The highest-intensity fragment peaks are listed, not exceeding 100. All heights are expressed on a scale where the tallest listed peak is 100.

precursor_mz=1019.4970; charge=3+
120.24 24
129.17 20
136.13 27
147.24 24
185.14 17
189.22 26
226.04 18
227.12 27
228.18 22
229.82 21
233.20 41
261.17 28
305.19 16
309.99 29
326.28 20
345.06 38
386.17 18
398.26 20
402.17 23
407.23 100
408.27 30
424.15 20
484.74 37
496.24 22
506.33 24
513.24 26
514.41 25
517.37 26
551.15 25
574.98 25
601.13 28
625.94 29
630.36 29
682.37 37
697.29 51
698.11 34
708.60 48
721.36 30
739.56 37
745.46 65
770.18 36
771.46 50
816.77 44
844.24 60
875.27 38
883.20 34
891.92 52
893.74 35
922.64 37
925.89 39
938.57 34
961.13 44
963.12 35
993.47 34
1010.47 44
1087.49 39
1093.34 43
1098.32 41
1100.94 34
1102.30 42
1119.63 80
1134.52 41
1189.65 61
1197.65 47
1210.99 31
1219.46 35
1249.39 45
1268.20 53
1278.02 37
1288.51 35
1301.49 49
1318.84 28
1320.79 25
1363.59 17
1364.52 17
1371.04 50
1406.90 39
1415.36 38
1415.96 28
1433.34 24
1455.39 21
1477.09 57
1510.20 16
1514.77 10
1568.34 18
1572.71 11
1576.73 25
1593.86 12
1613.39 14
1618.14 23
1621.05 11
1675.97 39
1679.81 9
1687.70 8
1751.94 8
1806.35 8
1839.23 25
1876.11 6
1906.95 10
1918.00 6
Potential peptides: {"AFVQNHFPSTPANDDPESAQVNALVPYK": "probable, 90%"}
Modifications: none | Elemental formula: C137H202N36O44 | Monoisotopic mass: 3055.4676 Da | Precursor error: +0.5 ppm | Backbone bonds with an ion: 8 of 27 | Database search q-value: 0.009 | Protein's organism: Xenopus laevis | Precursor neutral mass: 3055.469 Da | Order not shown by the fragments: A1-N5, P8-P16, S18-A23, P26-K28
Peak labels: y3 at 407.23, y4 at 506.33, y11 at 1189.65, y12 at 1318.84, y23(2+) at 1249.39, b6 at 697.29, b7 at 844.24, b23(2+) at 1219.46, b9-H2O at 1010.47, Imm-Y at 136.13, y3 iso1 at 408.27

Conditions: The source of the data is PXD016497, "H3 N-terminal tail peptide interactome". The sample is from Xenopus laevis. Experimental condition: material: egg extract; extract: biotinylated H3.3 N-terminal tail peptide pull-down, streptavidin beads. Protease for the digest: trypsin. Instrument: Orbitrap Fusion, HCD. Fragment m/z values are accurate only to about 0.5.